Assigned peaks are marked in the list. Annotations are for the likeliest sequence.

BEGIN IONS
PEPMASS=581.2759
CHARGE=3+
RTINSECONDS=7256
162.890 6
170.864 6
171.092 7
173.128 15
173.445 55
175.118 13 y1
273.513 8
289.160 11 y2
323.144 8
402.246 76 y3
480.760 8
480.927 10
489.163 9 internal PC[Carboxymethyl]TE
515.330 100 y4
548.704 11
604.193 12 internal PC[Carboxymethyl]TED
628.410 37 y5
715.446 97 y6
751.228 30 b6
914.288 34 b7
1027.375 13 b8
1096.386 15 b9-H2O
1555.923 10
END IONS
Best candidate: M[Oxidation]PC[Carboxymethyl]TEDYLSLILNR
Confidence: 99%
Elemental formula: C74H120N18O26S2
From protein: Albumin (ALB, P02769)
Residues: 469-482
Protein's organism: Bos taurus
Neutral mass: 1740.806 Da

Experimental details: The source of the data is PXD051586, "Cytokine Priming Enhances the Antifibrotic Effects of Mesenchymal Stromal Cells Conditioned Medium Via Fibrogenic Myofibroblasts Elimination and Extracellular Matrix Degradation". Sample: Homo sapiens. Sample details: strain: adipose-derived mesenchymal stromal cells; material: conditioned medium; treatment: none (resting); extract: proteins retained on 3 kDa filter. Protein digestion was performed with trypsin. MS used: Orbitrap Fusion.